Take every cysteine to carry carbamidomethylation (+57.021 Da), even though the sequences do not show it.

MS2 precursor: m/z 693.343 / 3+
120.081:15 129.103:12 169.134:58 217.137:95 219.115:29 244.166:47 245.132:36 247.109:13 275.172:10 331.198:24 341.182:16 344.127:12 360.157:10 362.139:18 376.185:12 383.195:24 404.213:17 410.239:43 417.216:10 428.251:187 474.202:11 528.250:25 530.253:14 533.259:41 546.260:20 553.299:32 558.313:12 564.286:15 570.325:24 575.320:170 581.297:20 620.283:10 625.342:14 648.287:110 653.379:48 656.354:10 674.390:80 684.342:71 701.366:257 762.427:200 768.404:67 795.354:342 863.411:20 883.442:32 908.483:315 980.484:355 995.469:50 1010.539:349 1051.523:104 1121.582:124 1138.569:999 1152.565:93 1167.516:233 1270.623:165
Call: KVLDNMPIGDSLFDEEGAK
How sure: 0.99
PTMs: none; Elemental formula: C90H144N22O32S; Calculated monoisotopic mass: 2077.0038 Da; Intensity explained: 26%; Bonds covered: 9 of 18; From protein: Phosphoglycerate kinase (BN1205_009660, B9QI15); Location: 247-265; Organism: Toxoplasma gondii
Explained peaks: 275.172 is y3, 404.213 is y4, 533.259 is y5, 648.287 is y6, 795.354 is y7, 995.469 is y9, 1167.516 is y11, 570.325 is b5, 701.366 is b6, 129.103 is y1-18, 553.299 is b5-17, 684.342 is b6-17, 1152.565 is b11-18, 376.185 is int(LFD), 383.195 is int(PIGD), 474.202 is int(LDNM), 120.081 is imm(F)
Further peaks fit a co-eluting peptide: IMETFSVFPSPK [z=2] - 244.166 is y2, 245.132 is b2, 331.198 is y3, 428.251 is y4, 575.320 is y5, 674.390 is y6, 908.483 is y8

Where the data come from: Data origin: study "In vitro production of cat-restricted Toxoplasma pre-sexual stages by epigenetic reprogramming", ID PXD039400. The study covers Homo sapiens and Toxoplasma gondii RH. Cleaved with trypsin. Instrument of acquisition: Q Exactive HF.